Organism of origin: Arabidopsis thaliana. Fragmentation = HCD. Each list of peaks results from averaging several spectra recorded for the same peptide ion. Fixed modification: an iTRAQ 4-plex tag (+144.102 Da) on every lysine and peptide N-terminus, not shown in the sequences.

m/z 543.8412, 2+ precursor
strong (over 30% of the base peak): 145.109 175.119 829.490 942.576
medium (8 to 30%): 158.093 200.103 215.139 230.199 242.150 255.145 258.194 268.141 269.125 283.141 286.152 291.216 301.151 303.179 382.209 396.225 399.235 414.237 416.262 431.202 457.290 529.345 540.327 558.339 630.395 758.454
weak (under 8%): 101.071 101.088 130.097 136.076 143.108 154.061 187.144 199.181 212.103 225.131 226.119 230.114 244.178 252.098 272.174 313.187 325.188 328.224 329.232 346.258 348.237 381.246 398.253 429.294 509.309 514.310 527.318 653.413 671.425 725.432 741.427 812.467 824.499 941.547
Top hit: IAQTLLQR
Match confidence: high, 99%
Formula: C45[13C]3H87N14[15N]O13
Monoisotopic mass: 1085.6679 Da
Bond coverage: 7 of 7
Protein: Protein PLASTID TRANSCRIPTIONALLY ACTIVE 16, chloroplastic (PTAC16, Q9STF2)
Position in protein: 107-114
Order taken from the database: none
Explained peaks:
101.071	imm Q
145.109	tag ion
158.093	y1-NH3
175.119	y1
187.144	int TL-CO
200.103	int AQ
212.103	int QT-H2O
215.139	int TL
230.114	int QT
230.199	a1
242.150	int LQ
258.194	b1
283.141	int AQT-H2O
286.152	y2-NH3
301.151	int AQT
303.179	y2
328.224	int TLL
329.232	b2
398.253	y3-H2O
399.235	y3-NH3
414.237	int AQTL
416.262	y3
429.294	a3
457.290	b3
529.345	y4
540.327	b4-H2O
558.339	b4
630.395	y5
653.413	b5-H2O
671.425	b5
741.427	y6-NH3
758.454	y6
812.467	y7-NH3
829.490	y7